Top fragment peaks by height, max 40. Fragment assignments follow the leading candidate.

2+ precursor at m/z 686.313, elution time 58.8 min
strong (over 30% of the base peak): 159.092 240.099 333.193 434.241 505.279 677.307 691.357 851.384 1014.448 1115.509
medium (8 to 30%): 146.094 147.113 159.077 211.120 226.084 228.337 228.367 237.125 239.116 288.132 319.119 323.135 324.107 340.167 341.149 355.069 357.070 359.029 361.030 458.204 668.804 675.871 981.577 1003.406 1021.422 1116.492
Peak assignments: 147.113 [y1+]; 159.092 [Imm-W]; 239.116 [b2-H2O+]; 240.099 [b2-NH3+]; 288.132 [internal TW]; 333.193 [y2+]; 340.167 [b3-H2O+]; 341.149 [b3-NH3+]; 434.241 [y3+]; 505.279 [y4+]; 677.307 [precursor-H2O++]; 691.357 [y5+]; 851.384 [y6+]; 1014.448 [y7+]; 1021.422 [b8-H2O+]; 1115.509 [y8+]
Candidate peptides:
  QQTYC(+57.02)WATWK - confident
Elemental formula: C63H86N16O17S | Theoretical neutral mass: 1370.6078 Da | Explained intensity: 67% | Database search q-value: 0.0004 | Precursor neutral mass: 1370.611 Da | Order not fixed by the main ion series: none

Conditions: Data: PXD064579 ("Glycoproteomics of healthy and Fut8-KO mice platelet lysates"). The sample is from Mus musculus. Recorded for this sample: material: platelet lysate; extract: HILIC glycopeptide enrichment of tryptic peptides. Protease for the digest: trypsin. Fragmentation was carried out by HCD, with Orbitrap Exploris 480 as the instrument.